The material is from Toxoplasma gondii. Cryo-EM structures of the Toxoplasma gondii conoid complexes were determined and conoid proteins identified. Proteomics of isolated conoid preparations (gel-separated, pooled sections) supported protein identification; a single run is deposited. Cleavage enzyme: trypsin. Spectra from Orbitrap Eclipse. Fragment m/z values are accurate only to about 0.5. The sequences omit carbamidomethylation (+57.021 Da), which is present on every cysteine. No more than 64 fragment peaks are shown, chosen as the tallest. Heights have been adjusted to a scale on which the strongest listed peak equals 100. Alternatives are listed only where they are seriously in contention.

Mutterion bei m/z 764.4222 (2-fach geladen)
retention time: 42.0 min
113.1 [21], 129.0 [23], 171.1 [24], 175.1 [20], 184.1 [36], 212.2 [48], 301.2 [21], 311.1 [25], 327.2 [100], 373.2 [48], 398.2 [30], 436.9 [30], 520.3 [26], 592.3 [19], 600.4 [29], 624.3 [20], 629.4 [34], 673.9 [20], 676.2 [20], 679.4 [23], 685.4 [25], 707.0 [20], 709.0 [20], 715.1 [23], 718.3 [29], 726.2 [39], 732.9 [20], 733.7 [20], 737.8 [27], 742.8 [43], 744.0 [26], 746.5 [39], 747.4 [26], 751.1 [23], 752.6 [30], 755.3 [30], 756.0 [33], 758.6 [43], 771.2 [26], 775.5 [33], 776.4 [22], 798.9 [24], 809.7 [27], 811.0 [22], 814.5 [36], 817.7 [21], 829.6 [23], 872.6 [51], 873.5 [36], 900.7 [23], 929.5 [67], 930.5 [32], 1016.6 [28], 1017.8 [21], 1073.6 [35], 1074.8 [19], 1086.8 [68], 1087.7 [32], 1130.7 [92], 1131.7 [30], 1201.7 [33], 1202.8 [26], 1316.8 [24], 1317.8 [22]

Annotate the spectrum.
301.2,y3
629.4,y6
758.6,y7
829.6,y8
900.7,y9
1086.8,y11
679.4,y14^2
715.1,y15^2
171.1,b2
311.1,b4-18
600.4,a7 or y12^2
755.3,p-18^2
1087.7,y11 M+1

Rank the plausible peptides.
VAASLGEAAESLKGPK (confidence 99%)